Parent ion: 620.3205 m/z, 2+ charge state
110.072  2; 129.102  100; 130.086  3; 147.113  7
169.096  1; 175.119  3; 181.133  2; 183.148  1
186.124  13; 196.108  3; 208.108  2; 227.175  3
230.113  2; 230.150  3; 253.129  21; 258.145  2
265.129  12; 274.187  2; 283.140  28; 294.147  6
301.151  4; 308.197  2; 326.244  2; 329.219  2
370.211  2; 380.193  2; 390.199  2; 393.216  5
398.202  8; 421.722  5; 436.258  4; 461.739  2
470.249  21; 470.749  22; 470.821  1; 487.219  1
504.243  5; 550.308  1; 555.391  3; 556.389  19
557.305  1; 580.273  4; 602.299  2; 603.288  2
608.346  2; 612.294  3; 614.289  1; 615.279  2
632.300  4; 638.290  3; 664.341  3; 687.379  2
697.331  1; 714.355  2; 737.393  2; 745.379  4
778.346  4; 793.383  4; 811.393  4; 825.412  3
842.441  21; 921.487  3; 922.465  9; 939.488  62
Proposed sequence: [+27.9949]-SGKPPLQNNEK
Confidence in the match: 80%
Other possibilities: SGK[+27.9949]PPLQNNEK [10%]
The site of the modification is ambiguous.
From protein: ATP-binding cassette sub-family D member 3 (Abcd3, P55096)
Location: 40-50
Protein's organism: Mus musculus
Measured neutral mass: 1238.626 Da
Matched peaks, taking the likeliest candidate:
129.10 y1-H2O+
939.49 y8+
283.14 b3-H2O+
470.75 y8++ iso1
842.44 y7+
470.25 y8++
186.12 GK internal
922.47 y8-NH3+
398.20 b4+
147.11 y1+
504.24 y4+
421.72 y7++
632.30 y5+
301.15 b3+
436.26 PPLQ internal
745.38 y6+
664.34 PPLQNN internal
130.09 y1-NH3+
825.41 y7-NH3+
921.49 y8-H2O+
380.19 b4-H2O+
390.20 y3+
615.28 y5-NH3+
461.74 y8-NH3++
370.21 a4+
258.15 y2-H2O+
308.20 PPL internal
608.35 b6+
487.22 y4-NH3+
614.29 y5-H2O+

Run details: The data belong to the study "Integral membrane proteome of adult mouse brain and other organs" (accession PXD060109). Organism: Mus musculus. Recorded for this sample: genotype: wild type; material: kidney; extract: integral membrane fraction (carbonate-extracted); time: adult. Digestion: trypsin.